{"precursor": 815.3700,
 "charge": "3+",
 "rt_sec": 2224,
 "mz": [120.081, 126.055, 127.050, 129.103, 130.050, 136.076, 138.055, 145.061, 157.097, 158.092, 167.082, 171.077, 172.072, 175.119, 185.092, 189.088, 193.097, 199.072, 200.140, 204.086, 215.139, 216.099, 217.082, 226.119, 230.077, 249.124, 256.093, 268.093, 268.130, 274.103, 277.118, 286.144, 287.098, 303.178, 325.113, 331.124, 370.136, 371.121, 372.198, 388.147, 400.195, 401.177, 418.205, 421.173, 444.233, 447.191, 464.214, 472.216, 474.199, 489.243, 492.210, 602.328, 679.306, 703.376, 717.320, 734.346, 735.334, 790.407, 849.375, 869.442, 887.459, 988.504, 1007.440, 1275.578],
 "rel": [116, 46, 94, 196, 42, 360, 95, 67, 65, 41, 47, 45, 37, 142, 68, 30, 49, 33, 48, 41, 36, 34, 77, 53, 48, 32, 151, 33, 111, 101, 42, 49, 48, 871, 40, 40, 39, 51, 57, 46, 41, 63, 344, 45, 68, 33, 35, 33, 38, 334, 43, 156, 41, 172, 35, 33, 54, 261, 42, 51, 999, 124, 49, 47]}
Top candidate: GSEFAKDNTGYGNDTPSTLAN(deam)GAR
Probability correct: 98%
Other contenders: none
Calculated mass: 2443.0888 Da
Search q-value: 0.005
Residues whose order the peaks leave open: G1-S2, K6-D7, T9-G10, Y11-D14, G22-A23
Explained peaks: 887.459 is y(9) | 303.178 is y(3) | 136.076 is immonium Y | 418.205 is y(4) | 489.243 is y(5) | 790.407 is y(8) | 703.376 is y(7) | 602.328 is y(6) | 256.093 is b(3)-H2O | 175.119 is y(1) | 988.504 is y(10) | 120.081 is immonium F | 274.103 is b(3) | 127.050 is b(2)-H2O | 217.082 is internal SE | 185.092 is internal PS | 444.233 is y(9)²⁺ | 145.061 is b(2) | 157.097 is internal PS-CO | 401.177 is y(4)-NH3 | 735.334 is b(7) | 869.442 is y(9)-H2O | 1007.440 is b(10) | 287.098 is internal GND | 200.140 is internal AK | 230.077 is internal DN | 167.082 is internal PS-H2O | 388.147 is internal DNTG | 171.077 is internal ST-H2O | 421.173 is b(4) | 492.210 is b(5) | 849.375 is b(8) | 277.118 is internal EF | 400.195 is y(4)-H2O | 158.092 is y(1)-NH3 | 331.124 is internal DNT | 474.199 is b(5)-H2O | 172.072 is internal GN | 215.139 is internal TL | 717.320 is b(7)-H2O | 464.214 is a(5) | 216.099 is internal NT | 199.072 is internal SE-H2O | 472.216 is y(5)-NH3 | 249.124 is internal EF-CO | 189.088 is internal ST

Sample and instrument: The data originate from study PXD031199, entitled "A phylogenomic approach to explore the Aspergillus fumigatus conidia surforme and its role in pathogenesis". Sample conditions: material: conidial surface peptides (trypsin shaving); medium: potato dextrose agar. Peptides were produced with trypsin as the protease. The instrument was Q Exactive HF.